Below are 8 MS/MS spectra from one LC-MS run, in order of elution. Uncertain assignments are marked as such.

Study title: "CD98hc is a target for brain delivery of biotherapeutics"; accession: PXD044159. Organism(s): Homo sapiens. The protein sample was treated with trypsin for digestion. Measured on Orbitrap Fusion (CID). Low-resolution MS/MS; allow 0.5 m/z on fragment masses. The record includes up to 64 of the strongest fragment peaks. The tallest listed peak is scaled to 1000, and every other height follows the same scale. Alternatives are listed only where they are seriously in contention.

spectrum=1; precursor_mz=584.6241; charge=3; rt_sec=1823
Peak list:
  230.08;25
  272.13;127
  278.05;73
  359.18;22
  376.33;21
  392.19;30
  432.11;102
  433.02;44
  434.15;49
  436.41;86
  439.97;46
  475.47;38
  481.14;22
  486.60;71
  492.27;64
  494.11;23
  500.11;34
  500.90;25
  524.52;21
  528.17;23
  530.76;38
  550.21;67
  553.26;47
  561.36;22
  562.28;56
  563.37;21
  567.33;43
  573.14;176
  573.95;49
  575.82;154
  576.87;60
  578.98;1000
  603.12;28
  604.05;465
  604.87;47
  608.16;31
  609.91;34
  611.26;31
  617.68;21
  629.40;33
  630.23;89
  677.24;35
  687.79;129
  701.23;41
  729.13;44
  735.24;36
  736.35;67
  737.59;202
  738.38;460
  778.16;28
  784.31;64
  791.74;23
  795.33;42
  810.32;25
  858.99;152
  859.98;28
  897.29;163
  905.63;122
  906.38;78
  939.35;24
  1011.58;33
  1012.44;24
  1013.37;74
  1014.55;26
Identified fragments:
m/z 376.33: y1 +K(+229.16)
m/z 436.41: y6²⁺
m/z 630.23: y9²⁺ +C(+57.02)VQ
m/z 687.79: y10²⁺ +D
m/z 737.59: y11²⁺ +T
m/z 278.05: b2 +YN
m/z 494.11: b4 +TD
m/z 432.11: b7-H2O²⁺
m/z 578.98: precursor-H2O³⁺
Best hit: YNTDC(+57.02)VQGLTHSK(+229.16) (confident)
PTMs: carbamidomethylation on C5 and a TMT 6/10/11-plex tag on K13
Error: -0.4 ppm
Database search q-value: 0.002

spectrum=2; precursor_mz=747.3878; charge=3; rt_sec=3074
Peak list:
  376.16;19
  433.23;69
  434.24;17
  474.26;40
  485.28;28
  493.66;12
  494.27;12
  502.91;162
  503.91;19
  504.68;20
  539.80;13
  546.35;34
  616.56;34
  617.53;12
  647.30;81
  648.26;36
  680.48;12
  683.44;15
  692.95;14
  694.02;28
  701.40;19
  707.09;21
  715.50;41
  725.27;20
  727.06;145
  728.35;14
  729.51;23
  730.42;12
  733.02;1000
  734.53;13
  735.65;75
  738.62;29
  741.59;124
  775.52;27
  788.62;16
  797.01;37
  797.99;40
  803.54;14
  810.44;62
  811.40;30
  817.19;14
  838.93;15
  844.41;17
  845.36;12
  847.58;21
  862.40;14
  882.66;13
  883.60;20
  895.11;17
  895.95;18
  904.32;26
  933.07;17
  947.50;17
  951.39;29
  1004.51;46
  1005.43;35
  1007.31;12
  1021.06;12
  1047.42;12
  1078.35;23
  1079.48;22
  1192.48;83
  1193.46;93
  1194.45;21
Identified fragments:
m/z 433.23: y2 +GK(+229.16)
m/z 546.35: y3 +I
m/z 647.30: y4 +T
m/z 810.44: y5 +Y
m/z 1004.51: y7 +GH
m/z 502.91: y7²⁺
m/z 1079.48: b8
m/z 715.50: b11²⁺ +RGH
m/z 797.01: b12²⁺ +Y
m/z 847.58: b13²⁺ +T
m/z 434.24: y2+i
m/z 648.26: y4+i
m/z 811.40: y5+i
m/z 1005.43: y7+i
Best hit: (+229.16)-EDAANN(+0.98)YARGHYTIGK(+229.16) with an M+1 precursor (likely); else (+229.16)-EDAAN(+0.98)NYARGHYTIGK(+229.16) with an M+1 precursor (unlikely)

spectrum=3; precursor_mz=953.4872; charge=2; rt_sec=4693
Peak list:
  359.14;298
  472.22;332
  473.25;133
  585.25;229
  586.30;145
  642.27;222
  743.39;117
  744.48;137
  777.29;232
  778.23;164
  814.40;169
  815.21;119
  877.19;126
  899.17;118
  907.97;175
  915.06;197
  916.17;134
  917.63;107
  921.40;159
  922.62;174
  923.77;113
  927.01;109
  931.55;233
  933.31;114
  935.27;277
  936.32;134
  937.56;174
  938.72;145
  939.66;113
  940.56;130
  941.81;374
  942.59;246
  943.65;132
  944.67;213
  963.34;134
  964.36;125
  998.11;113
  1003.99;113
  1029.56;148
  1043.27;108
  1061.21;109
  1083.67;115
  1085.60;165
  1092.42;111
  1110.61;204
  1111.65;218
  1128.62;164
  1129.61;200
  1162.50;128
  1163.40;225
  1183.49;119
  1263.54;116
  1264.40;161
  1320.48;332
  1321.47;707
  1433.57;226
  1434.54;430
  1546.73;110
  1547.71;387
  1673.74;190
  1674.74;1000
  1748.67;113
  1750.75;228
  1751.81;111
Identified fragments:
m/z 778.23: y7
m/z 877.19: y8 +V
m/z 964.36: y9 +S
m/z 1092.42: y10 +Q
m/z 1163.40: y11 +A
m/z 1264.40: y12 +T
m/z 1321.47: y13 +G
m/z 1434.54: y14 +L
m/z 1547.71: y15 +I
m/z 359.14: b1 +(+229.16)-E
m/z 472.22: b2 +I
m/z 585.25: b3 +L
m/z 642.27: b4 +G
m/z 743.39: b5 +T
m/z 814.40: b6 +A
m/z 1029.56: b8 +QS
m/z 1128.62: b9 +V
m/z 1674.74: b14
m/z 1110.61: b9-H2O
m/z 944.67: precursor-H2O²⁺
m/z 473.25: b2+i
Best hit: (+229.16)-EILGTAQSVGC(+57.02)N(+0.98)VDGR (possible); else (+229.16)-EILGTAQSVGC(+57.02)NVDGR with an M+1 precursor (unlikely)
Either deamidation, or the instrument picked a heavier isotope.

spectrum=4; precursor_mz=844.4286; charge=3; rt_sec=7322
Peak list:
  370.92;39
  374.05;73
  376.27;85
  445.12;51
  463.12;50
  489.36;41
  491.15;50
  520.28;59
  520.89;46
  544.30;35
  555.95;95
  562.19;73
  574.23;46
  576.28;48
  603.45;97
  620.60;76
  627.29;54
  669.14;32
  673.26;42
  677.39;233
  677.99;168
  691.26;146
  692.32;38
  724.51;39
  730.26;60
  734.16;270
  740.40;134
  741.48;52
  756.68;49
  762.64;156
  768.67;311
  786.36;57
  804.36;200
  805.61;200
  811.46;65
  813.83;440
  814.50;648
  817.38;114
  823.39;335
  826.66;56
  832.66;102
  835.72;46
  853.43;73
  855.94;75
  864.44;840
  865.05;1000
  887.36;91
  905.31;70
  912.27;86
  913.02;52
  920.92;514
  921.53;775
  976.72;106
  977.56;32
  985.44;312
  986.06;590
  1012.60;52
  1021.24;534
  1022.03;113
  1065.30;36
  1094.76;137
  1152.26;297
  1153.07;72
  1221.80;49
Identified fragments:
m/z 376.27: y1 +K(+229.16)
m/z 489.36: y2 +L
m/z 603.45: y3 +N
m/z 740.40: y4 +H
m/z 370.92: y4²⁺
m/z 853.43: y5 +L
m/z 555.95: y8²⁺ +ASV
m/z 677.39: y10²⁺ +NE
m/z 734.16: y11²⁺ +L
m/z 813.83: y12²⁺ +C(+57.02)
m/z 864.44: y13²⁺ +T
m/z 920.92: y14²⁺ +L
m/z 985.44: y15²⁺ +E
m/z 1021.24: y16²⁺ +A
m/z 1094.76: y17²⁺ +M(+15.99)
m/z 1152.26: y18²⁺ +D
m/z 768.67: y18³⁺
m/z 491.15: b4
m/z 562.19: b5 +A
m/z 691.26: b6 +E
m/z 804.36: b7 +L
m/z 905.31: b8 +T
m/z 1065.30: b9 +C(+57.02)
m/z 1221.80: y9-H2O
m/z 912.27: y14-H2O²⁺
m/z 976.72: y15-H2O²⁺
m/z 544.30: b5-H2O
m/z 673.26: b6-H2O
m/z 786.36: b7-H2O
m/z 887.36: b8-H2O or b16-H2O²⁺
m/z 692.32: b6+i
m/z 741.48: y4+i
Best hit: VEDM(+15.99)AELTC(+57.02)LNEASVLHNLK(+229.16) (confident)
PTMs: oxidation on M4, carbamidomethylation on C9 and a TMT 6/10/11-plex tag on K20
Error: +1.2 ppm
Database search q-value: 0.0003

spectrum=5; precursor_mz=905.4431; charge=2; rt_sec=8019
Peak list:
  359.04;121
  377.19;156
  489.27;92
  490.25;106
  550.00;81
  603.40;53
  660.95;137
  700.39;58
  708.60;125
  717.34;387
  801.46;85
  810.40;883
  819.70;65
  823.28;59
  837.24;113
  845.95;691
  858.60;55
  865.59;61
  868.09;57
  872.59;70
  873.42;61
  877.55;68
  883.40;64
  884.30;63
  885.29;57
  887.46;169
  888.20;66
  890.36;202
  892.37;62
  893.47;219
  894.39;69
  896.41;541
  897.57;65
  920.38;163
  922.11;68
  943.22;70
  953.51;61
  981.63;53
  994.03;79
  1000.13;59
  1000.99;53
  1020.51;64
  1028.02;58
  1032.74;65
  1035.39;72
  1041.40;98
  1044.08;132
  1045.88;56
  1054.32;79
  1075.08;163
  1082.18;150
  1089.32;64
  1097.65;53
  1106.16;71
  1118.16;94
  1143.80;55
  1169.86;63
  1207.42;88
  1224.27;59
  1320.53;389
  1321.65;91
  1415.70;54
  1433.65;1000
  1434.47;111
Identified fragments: nothing assigned
Best hit: unassigned

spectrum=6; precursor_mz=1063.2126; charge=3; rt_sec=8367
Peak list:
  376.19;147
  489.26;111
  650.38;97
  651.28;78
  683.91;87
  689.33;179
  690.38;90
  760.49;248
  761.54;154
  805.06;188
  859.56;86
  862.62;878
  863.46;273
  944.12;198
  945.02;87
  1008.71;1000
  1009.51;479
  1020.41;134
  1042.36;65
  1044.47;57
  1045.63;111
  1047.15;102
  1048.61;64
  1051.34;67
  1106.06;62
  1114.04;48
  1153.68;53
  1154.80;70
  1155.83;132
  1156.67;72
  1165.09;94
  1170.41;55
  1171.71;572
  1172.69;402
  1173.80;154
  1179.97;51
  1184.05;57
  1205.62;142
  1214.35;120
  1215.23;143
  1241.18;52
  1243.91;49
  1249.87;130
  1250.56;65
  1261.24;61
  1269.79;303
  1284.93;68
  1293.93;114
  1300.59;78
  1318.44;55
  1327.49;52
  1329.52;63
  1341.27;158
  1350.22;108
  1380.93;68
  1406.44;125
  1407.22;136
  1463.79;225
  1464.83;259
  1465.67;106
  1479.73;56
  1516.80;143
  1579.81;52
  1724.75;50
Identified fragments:
m/z 376.19: y1 +K(+229.16)
m/z 489.26: y2 +L
m/z 689.33: y4 +SL
m/z 760.49: y5 +A
m/z 859.56: y6 +V
m/z 1171.71: y9 +PNT
m/z 1300.59: y10 +E
m/z 1463.79: y11 +Y
m/z 650.38: b4
m/z 683.91: b10²⁺
m/z 1479.73: b11 +L
m/z 805.06: b12²⁺ +E
m/z 862.62: b13²⁺ +D
m/z 944.12: b14²⁺ +Y
m/z 1008.71: b15²⁺ +E
m/z 1114.04: b17²⁺ +PN
m/z 1214.35: b19²⁺ +TV
m/z 1249.87: b20²⁺ +A
m/z 1406.44: b23²⁺ +SLL
m/z 1153.68: y9-H2O
m/z 690.38: y4+i
m/z 761.54: y5+i
m/z 1172.69: y9+i
Best hit: (+229.16)-AAYDREESTNLEDYEPNTVASLLK(+229.16) with an M+1 precursor (possible); else (+229.16)-AAYDREESTNLEDYEPN(+0.98)TVASLLK(+229.16) (unlikely); else (+229.16)-AAYDREESTN(+0.98)LEDYEPNTVASLLK(+229.16) (unlikely)

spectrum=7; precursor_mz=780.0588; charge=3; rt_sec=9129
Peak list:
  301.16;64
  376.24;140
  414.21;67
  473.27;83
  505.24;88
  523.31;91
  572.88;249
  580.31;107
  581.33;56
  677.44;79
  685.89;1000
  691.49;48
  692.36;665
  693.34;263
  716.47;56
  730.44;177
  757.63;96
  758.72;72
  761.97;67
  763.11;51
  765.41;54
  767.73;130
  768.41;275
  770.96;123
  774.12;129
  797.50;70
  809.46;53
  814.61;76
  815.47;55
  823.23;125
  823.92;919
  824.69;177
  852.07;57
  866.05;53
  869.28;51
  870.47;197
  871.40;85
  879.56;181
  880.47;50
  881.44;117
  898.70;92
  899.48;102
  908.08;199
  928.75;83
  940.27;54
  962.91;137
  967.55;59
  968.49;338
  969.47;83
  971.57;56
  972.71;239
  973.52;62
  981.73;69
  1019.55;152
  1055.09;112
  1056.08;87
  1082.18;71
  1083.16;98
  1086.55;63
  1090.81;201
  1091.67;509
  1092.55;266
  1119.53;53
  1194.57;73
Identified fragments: nothing assigned
Best hit: none found

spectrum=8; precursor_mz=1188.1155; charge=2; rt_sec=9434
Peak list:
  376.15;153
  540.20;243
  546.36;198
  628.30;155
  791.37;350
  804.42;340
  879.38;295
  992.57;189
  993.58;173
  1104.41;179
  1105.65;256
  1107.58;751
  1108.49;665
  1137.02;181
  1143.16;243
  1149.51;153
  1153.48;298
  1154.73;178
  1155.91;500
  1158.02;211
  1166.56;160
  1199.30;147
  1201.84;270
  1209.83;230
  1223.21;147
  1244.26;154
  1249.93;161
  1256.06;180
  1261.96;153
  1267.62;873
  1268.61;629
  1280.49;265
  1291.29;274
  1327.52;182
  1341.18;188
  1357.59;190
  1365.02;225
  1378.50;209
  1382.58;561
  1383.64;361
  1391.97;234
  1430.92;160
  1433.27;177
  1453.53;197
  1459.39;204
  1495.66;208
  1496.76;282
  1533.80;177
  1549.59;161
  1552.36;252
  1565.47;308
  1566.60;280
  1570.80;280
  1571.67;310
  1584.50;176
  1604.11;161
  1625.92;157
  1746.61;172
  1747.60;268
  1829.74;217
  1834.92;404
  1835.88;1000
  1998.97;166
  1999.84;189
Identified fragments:
m/z 376.15: y1 +K(+229.16)
m/z 546.36: y3 +AV
m/z 804.42: y5 +EE
m/z 1104.41: y8 +GQD
m/z 1267.62: y9 +Y
m/z 1382.58: y10 +D
m/z 1495.66: y11 +I
m/z 1834.92: y14 +PLE
m/z 540.20: b2 +(+229.16)-FY
m/z 879.38: b5 +PLE
m/z 992.57: b6 +I
m/z 1107.58: b7 +D
m/z 1327.52: b9 +YG
m/z 1570.80: b11 +QD
m/z 1998.97: b15
m/z 1108.49: b7+i
m/z 1268.61: y9+i
m/z 1383.64: y10+i
m/z 1571.67: b11+i
m/z 1999.84: b15+i
Best hit: (+229.16)-FYPLEIDYGQDEEAVK(+229.16) with an M+1 precursor (likely); else (+229.16)-FYPLEIDYGQ(+0.98)DEEAVK(+229.16) (unlikely)
Either deamidation, or the instrument picked a heavier isotope.